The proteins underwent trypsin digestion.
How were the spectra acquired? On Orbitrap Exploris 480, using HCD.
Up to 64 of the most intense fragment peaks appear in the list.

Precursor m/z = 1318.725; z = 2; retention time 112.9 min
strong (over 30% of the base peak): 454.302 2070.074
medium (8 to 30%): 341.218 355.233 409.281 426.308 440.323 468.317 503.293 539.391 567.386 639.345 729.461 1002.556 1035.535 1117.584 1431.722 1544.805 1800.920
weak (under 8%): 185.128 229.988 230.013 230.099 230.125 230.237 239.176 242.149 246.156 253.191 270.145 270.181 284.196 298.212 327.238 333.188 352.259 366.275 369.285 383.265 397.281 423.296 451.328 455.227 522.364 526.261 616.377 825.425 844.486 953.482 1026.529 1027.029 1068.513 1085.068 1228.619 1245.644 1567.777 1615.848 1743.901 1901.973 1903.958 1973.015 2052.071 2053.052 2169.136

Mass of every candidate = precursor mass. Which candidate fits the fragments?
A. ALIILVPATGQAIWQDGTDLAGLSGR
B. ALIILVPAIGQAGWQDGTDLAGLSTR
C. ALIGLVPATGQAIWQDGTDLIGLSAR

C
Matched b and y ions by option: 2 for A, 2 for B and 25 for C.

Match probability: 99%
Ions assigned: 246.156 is y(2), 333.188 is y(3), 503.293 is y(5), 616.377 is y(6), 729.461 is y(7), 844.486 is y(8), 1002.556 is y(10), 1117.584 is y(11), 1245.644 is y(12), 1431.722 is y(13), 1544.805 is y(14), 1615.848 is y(15), 1743.901 is y(16), 1800.920 is y(17), 1901.973 is y(18), 1973.015 is y(19), 2070.074 is y(20), 1035.535 is y(20)^2+, 2169.136 is y(21), 1085.068 is y(21)^2+, 185.128 is b(2), 298.212 is b(3), 355.233 is b(4), 468.317 is b(5), 567.386 is b(6), 1228.619 is y(12)-NH3, 1026.529 is y(20)-H2O^2+, 1027.029 is y(20)-NH3^2+, 327.238 is a(4), 440.323 is a(5), 539.391 is a(6), 270.145 is PAT internal, 270.181 is GLV internal, 284.196 is LIG internal, 383.265 is IGLV internal, 397.281 is LIGL internal, 455.227 is PATGQ internal, 526.261 is PATGQA internal